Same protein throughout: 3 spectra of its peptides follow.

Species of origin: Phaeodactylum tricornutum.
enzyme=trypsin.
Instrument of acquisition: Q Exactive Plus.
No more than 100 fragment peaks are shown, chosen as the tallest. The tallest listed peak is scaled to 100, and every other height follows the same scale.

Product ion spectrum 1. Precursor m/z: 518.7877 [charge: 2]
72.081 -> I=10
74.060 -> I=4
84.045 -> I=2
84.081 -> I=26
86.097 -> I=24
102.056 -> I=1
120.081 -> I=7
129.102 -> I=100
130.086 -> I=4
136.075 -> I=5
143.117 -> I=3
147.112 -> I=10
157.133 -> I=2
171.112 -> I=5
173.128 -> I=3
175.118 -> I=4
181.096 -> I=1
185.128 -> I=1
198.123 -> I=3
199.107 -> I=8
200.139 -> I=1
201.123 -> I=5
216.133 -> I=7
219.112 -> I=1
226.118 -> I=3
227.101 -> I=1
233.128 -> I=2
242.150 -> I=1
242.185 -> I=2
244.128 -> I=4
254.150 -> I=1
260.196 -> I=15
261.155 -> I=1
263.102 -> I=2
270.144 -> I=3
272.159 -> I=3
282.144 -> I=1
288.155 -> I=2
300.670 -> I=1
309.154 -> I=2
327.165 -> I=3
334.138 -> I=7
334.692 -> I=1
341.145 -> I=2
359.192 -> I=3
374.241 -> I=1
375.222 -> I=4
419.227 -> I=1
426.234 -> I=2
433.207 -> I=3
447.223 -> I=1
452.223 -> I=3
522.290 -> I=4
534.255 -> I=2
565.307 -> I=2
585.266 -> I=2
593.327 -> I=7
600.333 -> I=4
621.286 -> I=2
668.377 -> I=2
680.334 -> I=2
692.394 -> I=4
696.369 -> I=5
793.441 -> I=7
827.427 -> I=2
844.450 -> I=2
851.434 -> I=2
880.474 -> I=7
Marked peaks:
  147.112 y1
  260.196 y2
  375.222 y3
  522.290 y4
  593.327 y5
  692.394 y6
  793.441 y7
  880.474 y8
  244.128 b2
  130.086 y1-NH3
  242.185 y2-H2O
  226.118 b2-H2O
  327.165 b3-H2O
  426.234 b4-H2O
  129.102 a1
  216.133 a2
  143.117 internal-VA-CO
  171.112 internal-VA
  173.128 internal-TV-CO
  201.123 internal-TV
  219.112 internal-AF
  254.150 internal-TVA-H2O
  263.102 internal-FD
  270.144 internal-STV-H2O
  272.159 internal-TVA
  288.155 internal-STV
  334.138 internal-AFD
  359.192 internal-STVA
  419.227 internal-TVAF
  433.207 internal-VAFD
  447.223 internal-AFDI
  72.081 V immonium
  74.060 T immonium
  84.081 K-NH3 immonium
  86.097 L/I immonium
  120.081 F immonium
Candidate peptides:
  (cam)-VSTVAFDIK [0.90]

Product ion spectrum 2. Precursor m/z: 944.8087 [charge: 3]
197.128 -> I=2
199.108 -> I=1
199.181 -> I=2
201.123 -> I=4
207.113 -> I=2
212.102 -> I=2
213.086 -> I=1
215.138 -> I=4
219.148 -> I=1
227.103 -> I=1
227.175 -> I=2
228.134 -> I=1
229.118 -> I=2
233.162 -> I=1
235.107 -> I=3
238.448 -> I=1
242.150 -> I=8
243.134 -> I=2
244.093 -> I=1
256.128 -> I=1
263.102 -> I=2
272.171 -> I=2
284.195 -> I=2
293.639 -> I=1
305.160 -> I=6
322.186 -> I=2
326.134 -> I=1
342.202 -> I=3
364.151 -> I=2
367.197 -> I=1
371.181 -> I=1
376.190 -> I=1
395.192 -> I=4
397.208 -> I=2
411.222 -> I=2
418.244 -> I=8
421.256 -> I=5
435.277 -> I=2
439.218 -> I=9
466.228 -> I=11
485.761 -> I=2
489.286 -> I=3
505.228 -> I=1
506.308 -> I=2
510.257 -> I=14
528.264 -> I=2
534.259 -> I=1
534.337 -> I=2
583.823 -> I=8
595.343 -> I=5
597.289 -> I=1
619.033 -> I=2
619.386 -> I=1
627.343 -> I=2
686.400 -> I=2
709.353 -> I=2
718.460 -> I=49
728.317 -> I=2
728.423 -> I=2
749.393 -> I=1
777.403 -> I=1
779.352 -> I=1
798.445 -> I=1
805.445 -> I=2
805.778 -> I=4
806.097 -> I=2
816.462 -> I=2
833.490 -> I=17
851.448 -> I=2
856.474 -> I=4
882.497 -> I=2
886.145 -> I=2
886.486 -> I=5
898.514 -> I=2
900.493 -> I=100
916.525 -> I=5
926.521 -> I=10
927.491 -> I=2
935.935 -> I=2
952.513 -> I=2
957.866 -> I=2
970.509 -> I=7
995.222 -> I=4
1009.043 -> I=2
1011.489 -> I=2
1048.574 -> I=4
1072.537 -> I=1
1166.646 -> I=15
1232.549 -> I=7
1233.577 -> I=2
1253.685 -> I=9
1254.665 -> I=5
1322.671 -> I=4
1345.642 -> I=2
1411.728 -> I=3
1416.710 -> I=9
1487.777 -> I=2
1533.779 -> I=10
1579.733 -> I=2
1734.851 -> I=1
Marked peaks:
  421.256 y3
  534.337 y4
  728.423 y5
  856.474 y6
  970.509 y7
  485.761 y7++
  1166.646 y9
  583.823 y9++
  1253.685 y10
  627.343 y10++
  1487.777 y12
  1072.537 y18++
  263.102 b2
  376.190 b3
  505.228 b4
  1232.549 b11
  1345.642 b12
  1579.733 b14
  235.107 a2
  1416.710 p++
Candidate peptides:
  FDIELAHGGYELAYSPVNQH(cam)IFVR [0.90]

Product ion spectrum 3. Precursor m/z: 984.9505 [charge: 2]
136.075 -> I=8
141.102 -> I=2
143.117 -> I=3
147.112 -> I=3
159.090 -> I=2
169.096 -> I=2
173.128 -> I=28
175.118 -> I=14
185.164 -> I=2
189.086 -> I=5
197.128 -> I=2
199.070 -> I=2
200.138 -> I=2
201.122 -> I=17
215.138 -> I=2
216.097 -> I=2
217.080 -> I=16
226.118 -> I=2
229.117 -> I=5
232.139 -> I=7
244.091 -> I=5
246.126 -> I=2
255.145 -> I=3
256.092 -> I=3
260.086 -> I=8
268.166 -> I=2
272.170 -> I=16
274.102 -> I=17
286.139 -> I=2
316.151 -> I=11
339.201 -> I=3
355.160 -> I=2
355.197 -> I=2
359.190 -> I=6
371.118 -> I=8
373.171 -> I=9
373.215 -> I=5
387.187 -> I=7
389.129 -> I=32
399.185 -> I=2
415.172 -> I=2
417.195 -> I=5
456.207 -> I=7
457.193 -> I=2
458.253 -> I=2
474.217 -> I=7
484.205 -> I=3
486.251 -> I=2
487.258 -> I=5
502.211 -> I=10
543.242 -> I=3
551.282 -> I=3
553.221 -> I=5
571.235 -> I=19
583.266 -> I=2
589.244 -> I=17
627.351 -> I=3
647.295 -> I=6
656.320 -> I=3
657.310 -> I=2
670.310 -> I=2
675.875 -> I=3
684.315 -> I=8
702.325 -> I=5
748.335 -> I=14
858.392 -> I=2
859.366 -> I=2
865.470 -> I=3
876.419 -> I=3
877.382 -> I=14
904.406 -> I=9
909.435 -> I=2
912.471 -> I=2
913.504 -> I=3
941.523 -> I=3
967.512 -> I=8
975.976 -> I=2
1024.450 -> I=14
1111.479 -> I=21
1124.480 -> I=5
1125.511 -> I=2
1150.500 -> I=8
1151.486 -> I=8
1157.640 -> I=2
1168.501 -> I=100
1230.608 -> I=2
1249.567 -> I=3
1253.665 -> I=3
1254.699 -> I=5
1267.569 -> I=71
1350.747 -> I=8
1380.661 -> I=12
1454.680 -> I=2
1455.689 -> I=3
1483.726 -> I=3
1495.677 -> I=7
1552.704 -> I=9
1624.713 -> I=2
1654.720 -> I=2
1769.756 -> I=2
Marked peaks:
  175.118 y1
  272.170 y2
  373.215 y3
  487.258 y4
  647.295 y5
  748.335 y6
  877.382 y7
  1024.450 y8
  1111.479 y9
  1168.501 y10
  1267.569 y11
  1380.661 y12
  1495.677 y13
  1552.704 y14
  201.122 b2
  316.151 b3
  417.195 b4
  474.217 b5
  589.244 b6
  702.325 b7
  255.145 y2-NH3
  859.366 y7-H2O
  1150.500 y10-H2O
  1151.486 y10-NH3
  1249.567 y11-H2O
  399.185 b4-H2O
  456.207 b5-H2O
  571.235 b6-H2O
  684.315 b7-H2O
  173.128 a2
  189.086 internal-DT-CO
  199.070 internal-DT-H2O
  216.097 internal-NT
  217.080 internal-DT
  229.117 internal-ID
  256.092 internal-DTG-H2O
  274.102 internal-DTG
  286.139 internal-GDI
  387.187 internal-IDTG
  389.129 internal-DTGD
Candidate peptides:
  SIDTGDIVGSFETC(cam)NTPR [0.99]

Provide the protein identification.
Iron starvation induced protein (ISIP1, B7GA90).

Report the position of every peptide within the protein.
SIDTGDIVGSFETCNTPR (110-127), FDIELAHGGYELAYSPVNQHIFVR (217-240), VSTVAFDIK (351-359).

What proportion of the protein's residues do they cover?
51 of 569 amino acid residues (9%).